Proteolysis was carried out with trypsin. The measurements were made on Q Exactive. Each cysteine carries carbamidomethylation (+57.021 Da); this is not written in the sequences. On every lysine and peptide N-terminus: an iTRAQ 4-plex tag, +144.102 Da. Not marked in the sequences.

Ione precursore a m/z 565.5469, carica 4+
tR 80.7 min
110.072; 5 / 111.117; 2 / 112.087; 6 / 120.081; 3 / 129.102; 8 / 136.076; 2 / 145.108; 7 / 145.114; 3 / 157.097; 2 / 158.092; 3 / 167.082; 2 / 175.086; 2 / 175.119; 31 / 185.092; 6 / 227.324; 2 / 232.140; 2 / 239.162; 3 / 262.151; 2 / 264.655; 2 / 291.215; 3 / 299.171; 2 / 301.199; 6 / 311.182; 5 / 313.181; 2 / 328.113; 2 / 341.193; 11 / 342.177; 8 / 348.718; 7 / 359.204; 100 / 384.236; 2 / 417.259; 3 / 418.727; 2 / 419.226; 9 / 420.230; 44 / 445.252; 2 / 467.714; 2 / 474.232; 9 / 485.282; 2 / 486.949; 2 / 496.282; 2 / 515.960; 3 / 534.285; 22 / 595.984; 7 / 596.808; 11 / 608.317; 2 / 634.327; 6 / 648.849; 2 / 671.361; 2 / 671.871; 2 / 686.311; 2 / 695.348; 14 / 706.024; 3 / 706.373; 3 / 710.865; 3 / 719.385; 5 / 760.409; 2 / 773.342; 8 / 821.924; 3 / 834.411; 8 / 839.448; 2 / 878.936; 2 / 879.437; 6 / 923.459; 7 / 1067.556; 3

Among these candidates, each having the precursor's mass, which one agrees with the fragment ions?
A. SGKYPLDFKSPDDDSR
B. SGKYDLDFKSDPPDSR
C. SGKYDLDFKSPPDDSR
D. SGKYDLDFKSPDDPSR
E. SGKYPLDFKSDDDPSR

It is D, SGKYDLDFKSPDDPSR. Match counts for b and y ions: 3 for A, 14 for B, 12 for C, 16 for D and 7 for E.

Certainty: 0.99
Annotated peaks: imm(R-NH3) = 112.087 | imm(F) = 120.081 | imm(Y) = 136.076 | tag ion = 145.108 | internal SP-CO = 157.097 | y1-NH3 = 158.092 | internal SP-H2O = 167.082 | y1 = 175.119 | internal SP = 185.092 | b1 = 232.140 | y2 = 262.151 | internal PDD = 328.113 | y3-H2O = 341.193 | y3-NH3 = 342.177 | y3 = 359.204 | b5++ = 420.230 | y4 = 474.232 | b9+++ = 496.282 | b7++ = 534.285 | b12+++ = 595.984 | y9++ = 596.808 | internal GKYD = 608.317 | b13+++ = 634.327 | y6 = 686.311 | y11++ = 710.865 | y7 = 773.342 | b5 = 839.448 | b7 = 1067.556